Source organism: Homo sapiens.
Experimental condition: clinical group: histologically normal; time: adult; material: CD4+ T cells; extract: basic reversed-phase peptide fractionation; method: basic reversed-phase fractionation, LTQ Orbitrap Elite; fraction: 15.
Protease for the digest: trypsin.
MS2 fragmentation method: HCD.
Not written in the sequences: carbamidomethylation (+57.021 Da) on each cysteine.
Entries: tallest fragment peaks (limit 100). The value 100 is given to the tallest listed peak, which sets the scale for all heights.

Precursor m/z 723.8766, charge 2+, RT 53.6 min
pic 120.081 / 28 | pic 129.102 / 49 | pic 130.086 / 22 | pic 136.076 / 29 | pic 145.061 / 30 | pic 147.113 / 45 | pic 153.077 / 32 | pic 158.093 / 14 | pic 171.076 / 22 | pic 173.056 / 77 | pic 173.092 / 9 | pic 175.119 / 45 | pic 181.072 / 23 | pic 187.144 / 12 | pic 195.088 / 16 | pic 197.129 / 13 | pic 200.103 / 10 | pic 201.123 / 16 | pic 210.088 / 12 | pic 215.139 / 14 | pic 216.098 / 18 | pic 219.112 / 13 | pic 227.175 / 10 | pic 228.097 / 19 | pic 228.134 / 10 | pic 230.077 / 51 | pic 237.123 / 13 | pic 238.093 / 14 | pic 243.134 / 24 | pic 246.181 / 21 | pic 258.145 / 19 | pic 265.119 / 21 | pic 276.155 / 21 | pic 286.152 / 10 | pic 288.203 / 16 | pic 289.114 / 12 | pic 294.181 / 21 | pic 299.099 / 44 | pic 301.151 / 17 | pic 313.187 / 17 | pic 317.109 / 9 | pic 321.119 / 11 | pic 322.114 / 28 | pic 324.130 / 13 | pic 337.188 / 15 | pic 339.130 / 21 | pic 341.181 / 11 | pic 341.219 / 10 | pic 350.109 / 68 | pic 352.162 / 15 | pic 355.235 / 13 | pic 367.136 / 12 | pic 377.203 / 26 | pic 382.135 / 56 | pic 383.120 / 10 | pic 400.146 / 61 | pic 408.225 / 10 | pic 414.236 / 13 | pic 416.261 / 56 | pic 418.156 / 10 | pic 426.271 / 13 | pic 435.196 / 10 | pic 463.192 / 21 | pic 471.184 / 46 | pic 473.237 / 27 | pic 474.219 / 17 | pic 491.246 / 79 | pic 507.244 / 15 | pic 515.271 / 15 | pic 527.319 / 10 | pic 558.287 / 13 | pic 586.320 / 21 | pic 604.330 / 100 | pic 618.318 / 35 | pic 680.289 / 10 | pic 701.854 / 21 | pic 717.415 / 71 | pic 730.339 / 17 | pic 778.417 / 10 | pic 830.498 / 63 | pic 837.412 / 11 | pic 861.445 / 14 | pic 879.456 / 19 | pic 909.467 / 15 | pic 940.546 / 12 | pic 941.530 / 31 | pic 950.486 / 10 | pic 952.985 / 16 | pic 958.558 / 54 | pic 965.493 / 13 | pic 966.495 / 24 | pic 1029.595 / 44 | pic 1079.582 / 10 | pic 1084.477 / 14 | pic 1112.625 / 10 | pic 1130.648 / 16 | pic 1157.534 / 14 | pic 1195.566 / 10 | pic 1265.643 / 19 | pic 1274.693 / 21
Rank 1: [+43.0058]-EGSTAQLIINTEK [99%]
Mass error: +1.7 ppm; Intensity explained: 53%; Bond coverage: 12 of 12; Protein's organism: Homo sapiens; Neutral mass: 1445.739 Da
Fragment matches: 147.113: y1, 276.155: y2, 377.203: y3, 491.246: y4, 604.330: y5, 717.415: y6, 830.498: y7, 958.558: y8, 1029.595: y9, 1130.648: y10, 1274.693: y12, 173.056: b1, 230.077: b2, 317.109: b3, 418.156: b4, 730.339: b7, 129.102: y1-H2O, 130.086: y1-NH3, 258.145: y2-H2O, 473.237: y4-H2O, 474.219: y4-NH3, 586.320: y5-H2O, 940.546: y8-H2O, 941.530: y8-NH3, 1112.625: y10-H2O, 299.099: b3-H2O, 400.146: b4-H2O, 471.184: b5-H2O, 145.061: a1, 289.114: a3, 173.092: int(TA), 200.103: int(AQ), 216.098: int(NT), 227.175: int(LI), 228.134: int(IN), 301.151: int(TAQ), 313.187: int(AQL), 341.219: int(IIN), 355.235: int(QLI), 414.236: int(TAQL), 426.271: int(AQLI)